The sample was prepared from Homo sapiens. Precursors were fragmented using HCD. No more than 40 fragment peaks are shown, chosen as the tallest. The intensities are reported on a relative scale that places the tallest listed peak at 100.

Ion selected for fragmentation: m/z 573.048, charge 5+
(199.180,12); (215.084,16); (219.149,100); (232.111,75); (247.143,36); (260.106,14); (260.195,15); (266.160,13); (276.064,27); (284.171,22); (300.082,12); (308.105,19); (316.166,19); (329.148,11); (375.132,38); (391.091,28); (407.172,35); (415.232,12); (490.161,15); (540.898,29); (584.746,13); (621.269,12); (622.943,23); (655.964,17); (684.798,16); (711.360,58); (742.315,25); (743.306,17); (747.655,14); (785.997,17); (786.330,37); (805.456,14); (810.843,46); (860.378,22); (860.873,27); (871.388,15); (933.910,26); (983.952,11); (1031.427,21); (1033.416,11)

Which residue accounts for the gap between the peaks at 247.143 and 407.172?
The spacing of 160.029 matches cysteine (C) with carbamidomethylation, whose residue mass is 160.031.

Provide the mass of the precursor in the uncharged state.
2860.204 Da = 5 × (m/z − 1.00728).

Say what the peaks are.
219.149 a2, 232.111 internal C[Carbamidomethyl]V-CO, 247.143 b2, 260.106 internal C[Carbamidomethyl]V, 266.160 y2-H2O, 276.064 internal DC[Carbamidomethyl], 284.171 y2, 308.105 internal FC[Carbamidomethyl], 375.132 internal C[Carbamidomethyl]VD, 391.091 internal DC[Carbamidomethyl]D, 407.172 b3, 490.161 internal VDC[Carbamidomethyl]D, 540.898 y13+++, 584.746 y9++, 621.269 b5, 622.943 y15+++, 655.964 y16+++, 684.798 y11++, 711.360 y6, 742.315 y12++, 747.655 y18+++, 785.997 y19+++, 786.330 y19+++ isotope, 810.843 y13++, 860.378 y14++, 860.873 y14++ isotope, 871.388 y7, 933.910 y15++, 1031.427 y8

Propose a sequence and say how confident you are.
- VFC[Carbamidomethyl]VDC[Carbamidomethyl]DVFVHDSLHC[Carbamidomethyl]C[Carbamidomethyl]PGC[Carbamidomethyl]IHK, 99%

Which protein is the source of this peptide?
General transcription factor IIH subunit 2-like protein (GTF2H2C, Q6P1K8), residues 366 to 388; number of other genes with the same peptide: 1.

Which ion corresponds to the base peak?
m/z 219.149: a2, the first 2 residues (VF), charge 1+, minus CO.

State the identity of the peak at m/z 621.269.
m/z 621.269 = b5; the first 5 residues (VFCVD), charge 1+.